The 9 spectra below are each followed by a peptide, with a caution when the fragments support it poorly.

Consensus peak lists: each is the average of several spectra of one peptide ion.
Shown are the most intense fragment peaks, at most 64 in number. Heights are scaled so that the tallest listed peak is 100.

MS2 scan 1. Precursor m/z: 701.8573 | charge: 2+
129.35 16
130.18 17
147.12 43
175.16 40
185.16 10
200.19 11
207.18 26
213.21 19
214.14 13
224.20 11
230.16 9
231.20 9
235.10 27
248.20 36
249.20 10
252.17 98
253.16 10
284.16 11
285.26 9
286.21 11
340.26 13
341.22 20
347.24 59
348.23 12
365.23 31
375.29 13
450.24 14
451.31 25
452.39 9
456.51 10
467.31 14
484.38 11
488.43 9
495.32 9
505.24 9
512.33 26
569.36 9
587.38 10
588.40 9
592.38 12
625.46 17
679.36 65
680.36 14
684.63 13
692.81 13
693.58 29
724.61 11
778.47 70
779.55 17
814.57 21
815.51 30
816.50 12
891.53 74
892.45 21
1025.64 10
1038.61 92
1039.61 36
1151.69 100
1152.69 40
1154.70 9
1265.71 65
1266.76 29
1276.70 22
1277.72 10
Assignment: HNLFLVSSSQDR
P(correct): 99%
Fragment assignments: 1151.69 -> y10, 252.17 -> b2, 1038.61 -> y9, 891.53 -> y8, 778.47 -> y7, 679.36 -> y6, 1265.71 -> y11, 347.24 -> b3-H2O, 175.16 -> y1, 1152.69 -> y10 isotope, 1039.61 -> y9 isotope, 365.23 -> b3, 1266.76 -> y11 isotope, 235.10 -> b2-NH3, 512.33 -> b4, 892.45 -> y8 isotope, 625.46 -> b5, 779.55 -> y7 isotope, 680.36 -> y6 isotope, 692.81 -> precursor-H2O++, 340.26 -> y6++, 592.38 -> y5, 224.20 -> a2, 724.61 -> b6, 484.38 -> a4 or b9-H2O++, 505.24 -> y4, 495.32 -> b4-NH3

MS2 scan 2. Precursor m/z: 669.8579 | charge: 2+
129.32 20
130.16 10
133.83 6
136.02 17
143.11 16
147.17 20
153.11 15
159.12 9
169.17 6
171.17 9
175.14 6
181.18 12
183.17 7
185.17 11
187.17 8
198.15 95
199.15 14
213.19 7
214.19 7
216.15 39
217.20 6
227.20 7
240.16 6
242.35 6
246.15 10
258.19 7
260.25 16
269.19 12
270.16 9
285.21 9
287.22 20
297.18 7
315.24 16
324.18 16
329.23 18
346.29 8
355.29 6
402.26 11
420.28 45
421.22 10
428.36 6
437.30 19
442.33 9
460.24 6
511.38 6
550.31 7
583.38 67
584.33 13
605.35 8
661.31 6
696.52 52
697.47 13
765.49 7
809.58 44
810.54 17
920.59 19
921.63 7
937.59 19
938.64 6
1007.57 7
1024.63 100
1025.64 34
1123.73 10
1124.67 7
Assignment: GSAVSQLLYC[Carbamidomethyl]IK
P(correct): 99%
Fragment assignments: 1024.63 -> y8, 198.15 -> b3-H2O, 583.38 -> y4, 696.52 -> y5, 420.28 -> y3, 809.58 -> y6, 216.15 -> b3, 1025.64 -> y8 isotope, 287.22 -> a4, 147.17 -> y1, 920.59 -> y7-NH3, 937.59 -> y7, 136.02 -> immonium Y, 810.54 -> y6 isotope, 260.25 -> y2, 315.24 -> b4, 697.47 -> y5 isotope, 584.33 -> y4 isotope, 402.26 -> b5, 1123.73 -> y9, 421.22 -> y3 isotope, 1007.57 -> y8-NH3, 297.18 -> b4-H2O, 921.63 -> y7-NH3 isotope, 1124.67 -> y9 isotope, 242.35 -> y2-H2O, 938.64 -> y7 isotope

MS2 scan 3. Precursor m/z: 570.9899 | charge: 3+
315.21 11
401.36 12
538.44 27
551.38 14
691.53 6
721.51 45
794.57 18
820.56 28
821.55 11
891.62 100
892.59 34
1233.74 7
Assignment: GLVHAGWVPQQHILR
P(correct): 90%
Fragment assignments: 891.62 -> y7, 721.51 -> b7 or y12++, 892.59 -> y7 isotope, 820.56 -> b8, 538.44 -> y4, 794.57 -> y6, 401.36 -> y3, 821.55 -> b8 isotope, 1233.74 -> y10

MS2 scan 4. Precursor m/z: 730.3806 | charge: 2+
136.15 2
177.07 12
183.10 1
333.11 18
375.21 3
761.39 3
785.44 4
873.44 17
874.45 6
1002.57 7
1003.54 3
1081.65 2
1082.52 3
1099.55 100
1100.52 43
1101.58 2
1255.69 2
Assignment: GFGVPELNSAIAER
P(correct): 90%
Fragment assignments: 1099.55 -> y10, 1100.52 -> y10 isotope, 333.11 -> a4, 873.44 -> y8, 177.07 -> a2, 1002.57 -> y9, 874.45 -> y8 isotope, 1082.52 -> y10-NH3, 1003.54 -> y9 isotope, 375.21 -> y3, 1081.65 -> y10-H2O, 1255.69 -> y12

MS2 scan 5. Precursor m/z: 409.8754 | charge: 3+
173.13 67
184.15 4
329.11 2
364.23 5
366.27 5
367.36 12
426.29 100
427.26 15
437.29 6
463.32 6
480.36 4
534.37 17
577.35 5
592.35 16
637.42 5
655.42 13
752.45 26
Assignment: FESIPLDHNR
P(correct): 60%
Could also be: something else (prob. 40%)
Fragment assignments: 426.29 -> y3, 427.26 -> y3 isotope, 367.36 -> y6-H2O++, 364.23 -> b3, 637.42 -> y5-NH3

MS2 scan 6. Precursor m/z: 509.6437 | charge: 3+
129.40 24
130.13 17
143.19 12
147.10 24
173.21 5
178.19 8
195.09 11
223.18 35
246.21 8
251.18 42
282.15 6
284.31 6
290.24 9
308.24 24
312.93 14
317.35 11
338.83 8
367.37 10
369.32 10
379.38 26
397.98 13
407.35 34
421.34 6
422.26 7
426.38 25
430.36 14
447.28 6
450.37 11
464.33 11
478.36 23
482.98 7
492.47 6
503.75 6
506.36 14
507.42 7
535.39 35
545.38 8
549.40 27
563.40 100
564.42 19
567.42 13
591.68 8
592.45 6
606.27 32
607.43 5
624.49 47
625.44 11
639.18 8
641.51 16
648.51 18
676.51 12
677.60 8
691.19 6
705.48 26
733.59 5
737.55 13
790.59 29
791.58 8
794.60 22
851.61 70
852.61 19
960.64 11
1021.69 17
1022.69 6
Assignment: HLGVVGLGGLGHLAVK
P(correct): 99%
Fragment assignments: 563.40 -> b6, 851.61 -> y9, 624.49 -> y6, 251.18 -> b2, 535.39 -> a6, 223.18 -> a2, 407.35 -> b4, 606.27 -> b13++, 790.59 -> b9, 549.40 -> b12++ or y5-H2O, 426.38 -> y9++ or y14+++, 147.10 -> y1, 308.24 -> b3, 478.36 -> a5, 794.60 -> y8, 564.42 -> b6 isotope, 852.61 -> y9 isotope, 648.51 -> a7, 130.13 -> y1-NH3, 1021.69 -> y11, 641.51 -> b14++, 506.36 -> b5, 430.36 -> y4, 312.93 -> y6++, 397.98 -> y8++, 567.42 -> y5, 737.55 -> y7, 676.51 -> b7, 317.35 -> y3, 625.44 -> y6 isotope, 960.64 -> b11, 464.33 -> y15+++, 367.37 -> b8++, 369.32 -> y7++, 290.24 -> b3-H2O, 246.21 -> y2, 338.83 -> b7++, 791.58 -> b9 isotope, 639.18 -> y14++, 545.38 -> b6-H2O, 482.98 -> y10++, 284.31 -> y5++, 282.15 -> b6++, 691.19 -> b15++, 1022.69 -> y11 isotope, 503.75 -> precursor-H2O+++, 733.59 -> b8

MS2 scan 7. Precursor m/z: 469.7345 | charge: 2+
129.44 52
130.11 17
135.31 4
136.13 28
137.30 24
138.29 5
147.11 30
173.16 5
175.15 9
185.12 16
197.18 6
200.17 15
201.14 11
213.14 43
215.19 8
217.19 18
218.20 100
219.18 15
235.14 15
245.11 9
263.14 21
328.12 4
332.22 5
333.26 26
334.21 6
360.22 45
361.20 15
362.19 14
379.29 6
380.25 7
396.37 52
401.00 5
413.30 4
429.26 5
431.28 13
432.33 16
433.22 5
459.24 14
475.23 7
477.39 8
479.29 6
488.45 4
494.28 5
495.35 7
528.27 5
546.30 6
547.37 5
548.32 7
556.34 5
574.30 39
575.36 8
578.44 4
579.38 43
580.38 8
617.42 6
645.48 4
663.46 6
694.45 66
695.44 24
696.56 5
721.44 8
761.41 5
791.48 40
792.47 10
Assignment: FPDFVDAK
P(correct): 99%
Fragment assignments: 218.20 -> y2, 694.45 -> y6, 396.37 -> y7++, 360.22 -> b3, 579.38 -> y5, 791.48 -> y7, 147.11 -> y1, 333.26 -> y3, 695.44 -> y6 isotope, 217.19 -> a2, 130.11 -> y1-NH3, 432.33 -> y4, 200.17 -> y2-H2O, 361.20 -> b3 isotope, 792.47 -> b7, 245.11 -> b2, 580.38 -> y5 isotope, 721.44 -> b6, 479.29 -> a4, 433.22 -> y4 isotope, 332.22 -> a3

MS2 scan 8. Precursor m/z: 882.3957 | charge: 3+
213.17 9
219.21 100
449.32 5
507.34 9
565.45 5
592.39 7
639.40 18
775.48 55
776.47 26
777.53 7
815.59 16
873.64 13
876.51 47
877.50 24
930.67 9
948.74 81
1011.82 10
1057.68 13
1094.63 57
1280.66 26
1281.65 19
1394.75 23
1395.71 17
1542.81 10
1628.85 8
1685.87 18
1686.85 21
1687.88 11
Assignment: FVDDESGPIGSFNWFATHGTSMSR
P(correct): 90%
Fragment assignments: 219.21 -> a2, 948.74 -> y17++, 1094.63 -> y10, 775.48 -> y7, 876.51 -> y8, 1280.66 -> y11, 877.50 -> y8 isotope, 1394.75 -> y12, 1686.85 -> y15 isotope, 1281.65 -> y11 isotope, 1685.87 -> y15, 1395.71 -> y12 isotope, 1011.82 -> y19-H2O++, 1628.85 -> y14, 449.32 -> a4

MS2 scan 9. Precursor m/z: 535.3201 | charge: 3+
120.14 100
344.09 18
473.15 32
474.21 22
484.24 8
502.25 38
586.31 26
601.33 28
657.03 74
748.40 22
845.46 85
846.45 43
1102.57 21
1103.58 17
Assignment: KYPLKEPFVELLK
P(correct): 99%
Fragment assignments: 120.14 -> immonium F, 845.46 -> y7, 657.03 -> y11++, 846.45 -> y7 isotope, 502.25 -> y4 or b4, 601.33 -> y5, 748.40 -> y6, 1102.57 -> y9 or b9

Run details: The sample derives from Zea mays. The method of fragmentation was HCD. The fragment scans are low resolution (about ±0.5 m/z).